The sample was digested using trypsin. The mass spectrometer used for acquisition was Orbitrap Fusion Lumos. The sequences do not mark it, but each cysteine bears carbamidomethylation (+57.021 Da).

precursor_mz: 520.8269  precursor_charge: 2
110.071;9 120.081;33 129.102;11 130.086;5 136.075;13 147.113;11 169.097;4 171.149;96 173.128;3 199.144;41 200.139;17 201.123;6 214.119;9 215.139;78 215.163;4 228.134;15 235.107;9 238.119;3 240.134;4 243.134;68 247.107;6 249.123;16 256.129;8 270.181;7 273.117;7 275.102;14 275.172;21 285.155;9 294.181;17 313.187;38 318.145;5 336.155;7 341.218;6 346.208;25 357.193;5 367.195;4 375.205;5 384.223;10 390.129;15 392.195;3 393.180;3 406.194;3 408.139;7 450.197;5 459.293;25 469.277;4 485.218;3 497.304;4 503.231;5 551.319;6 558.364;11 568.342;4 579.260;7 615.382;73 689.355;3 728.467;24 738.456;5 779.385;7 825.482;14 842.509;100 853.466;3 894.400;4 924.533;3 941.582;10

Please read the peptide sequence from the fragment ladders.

The precursor, m/z 520.8269 with charge state 2+, has neutral mass 1039.639 Da.

y series, C-terminal end first, starting from the mass of water plus a proton (19.018):
y1 147.113: +128.095 = K
y2 275.172: +128.059 = Q
y3 346.208: +71.036 = A
y4 459.293: +113.085 = L/I
y5 558.364: +99.071 = V
y6 615.382: +57.018 = G
y7 728.467: +113.085 = L/I
y8 842.509: +114.042 = N
y9 941.582: +99.073 = V
Subtracting the last y ion from MH+: 99.06 = V

Series: b; read from: N-terminus; start: a proton (1.007):
b2 199.144: +198.137 = perhaps V + V
b3 313.187: +114.043 = N

The spectrum matches VVNLGVLAQK, whose calculated mass is 1039.639 Da. Caveat: nothing in these steps tells L from I.

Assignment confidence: 99%
Peak assignments:
147.113 → y1+
275.172 → y2+
346.208 → y3+
459.293 → y4+
558.364 → y5+
615.382 → y6+
728.467 → y7+
842.509 → y8+
941.582 → y9+
199.144 → b2+
313.187 → b3+
129.102 → y1-H2O+
130.086 → y1-NH3+
825.482 → y8-NH3+
171.149 → a2+
200.139 → NL-CO internal
214.119 → VN internal
228.134 → NL internal
270.181 → LGV internal
285.155 → NLG internal
341.218 → GVLA internal
384.223 → VNLG internal